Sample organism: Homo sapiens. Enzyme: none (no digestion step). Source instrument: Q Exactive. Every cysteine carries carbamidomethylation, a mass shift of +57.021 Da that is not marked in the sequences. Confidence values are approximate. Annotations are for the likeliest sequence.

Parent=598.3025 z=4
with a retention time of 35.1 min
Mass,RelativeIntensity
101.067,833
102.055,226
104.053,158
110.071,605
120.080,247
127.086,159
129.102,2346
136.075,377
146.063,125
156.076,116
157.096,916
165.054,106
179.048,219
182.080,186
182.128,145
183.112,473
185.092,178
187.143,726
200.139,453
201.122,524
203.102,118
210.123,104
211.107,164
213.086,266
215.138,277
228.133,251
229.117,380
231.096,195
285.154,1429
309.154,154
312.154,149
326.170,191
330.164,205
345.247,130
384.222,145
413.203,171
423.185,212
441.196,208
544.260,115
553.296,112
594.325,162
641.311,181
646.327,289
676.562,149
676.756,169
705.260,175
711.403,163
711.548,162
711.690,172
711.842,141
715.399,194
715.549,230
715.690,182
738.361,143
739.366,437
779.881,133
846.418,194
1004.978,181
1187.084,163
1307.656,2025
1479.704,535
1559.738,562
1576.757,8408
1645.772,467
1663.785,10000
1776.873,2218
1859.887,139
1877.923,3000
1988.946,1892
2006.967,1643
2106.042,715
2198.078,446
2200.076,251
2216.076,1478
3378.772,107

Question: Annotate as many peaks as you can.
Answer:
179.048: y1
846.418: y7
1307.656: y11
711.842: y12²⁺
1479.704: y13
1576.757: y14
1663.785: y15
1776.873: y16
1877.923: y17
2006.967: y18
2106.042: y19
157.096: b2
285.154: b3
384.222: b4
1559.738: y14-NH3
779.881: y14-H2O²⁺
1645.772: y15-H2O
1988.946: y18-H2O
2216.076: y20-H2O
129.102: a2
183.112: int. IS-H2O
185.092: int. SP
187.143: int. TI-CO
200.139: int. VQ-CO
201.122: int. IS
203.102: int. ET-CO
211.107: int. VE-H2O
213.086: int. ET-H2O
215.138: int. TI
228.133: int. VQ
229.117: int. VE
231.096: int. ET
312.154: int. VET-H2O
330.164: int. VET
102.055: imm(E)
120.080: imm(F)

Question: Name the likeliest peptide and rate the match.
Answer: GVQVETISPGDGRTFPKRGQTC [99%]

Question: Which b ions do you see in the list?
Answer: b2, b3 and b4.